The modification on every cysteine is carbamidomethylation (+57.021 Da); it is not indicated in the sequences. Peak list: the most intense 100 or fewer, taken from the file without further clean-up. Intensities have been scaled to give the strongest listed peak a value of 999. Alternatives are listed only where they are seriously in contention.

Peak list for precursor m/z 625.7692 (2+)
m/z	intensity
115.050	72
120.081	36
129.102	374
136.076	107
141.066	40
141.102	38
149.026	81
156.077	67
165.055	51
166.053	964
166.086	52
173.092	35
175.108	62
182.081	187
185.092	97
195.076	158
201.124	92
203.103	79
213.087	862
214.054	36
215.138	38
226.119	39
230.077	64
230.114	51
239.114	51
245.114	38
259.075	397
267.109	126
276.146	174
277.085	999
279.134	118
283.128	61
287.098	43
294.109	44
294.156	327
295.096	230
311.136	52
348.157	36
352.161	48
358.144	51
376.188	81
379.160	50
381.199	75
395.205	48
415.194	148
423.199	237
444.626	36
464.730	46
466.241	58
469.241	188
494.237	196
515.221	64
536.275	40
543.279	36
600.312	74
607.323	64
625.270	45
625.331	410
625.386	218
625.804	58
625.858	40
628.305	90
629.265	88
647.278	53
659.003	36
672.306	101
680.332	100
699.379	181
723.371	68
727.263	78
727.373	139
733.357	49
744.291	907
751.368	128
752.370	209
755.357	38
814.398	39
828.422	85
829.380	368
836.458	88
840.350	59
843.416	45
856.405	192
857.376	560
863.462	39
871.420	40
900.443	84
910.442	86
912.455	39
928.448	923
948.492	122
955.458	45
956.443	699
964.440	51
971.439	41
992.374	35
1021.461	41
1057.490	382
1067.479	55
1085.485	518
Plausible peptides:
#1 GGDGGERDIVEM[+15.9949] - confident
Modified residues: oxidation on M12 | Molecular formula: C48H79N15O22S | Theoretical neutral mass: 1249.5245 Da | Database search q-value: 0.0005 | Protein match: DUF3598 domain-containing protein (C05D2.8, O45136) | Neutral mass: 1249.524 Da | Termini: one end was not made by the enzyme
Assigned peaks:
y2-H2O	277.085
y1	166.053
a10	928.448
b8	744.291
b10	956.443
b9	857.376
b11	1085.485
a11	1057.490
a9	829.380
y2	295.096
b7	629.265
y8-CH4SO	900.443
b8-NH3	727.263
b2	115.050
b3	230.077
b9-NH3	840.350
b11-H2O	1067.479
y8	964.440
y7-CH4SO	843.416
b4	287.098
y9	1021.461

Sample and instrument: The sample was taken from Caenorhabditis elegans. Sample details: strain: syp-4::ha(ie29); gfp::cosa-1(meIs8); genotype: HA-tagged SYP-4, GFP-tagged COSA-1; material: meiotic nuclei from germline; time: young adult (48 hours after L1); medium: peptone-enriched nematode growth medium with E. coli OP50; treatment: bait: anti-HA antibody (SYP-4::HA); extract: anti-HA immunoprecipitation, in-gel digestion. The proteins underwent chymotrypsin digestion.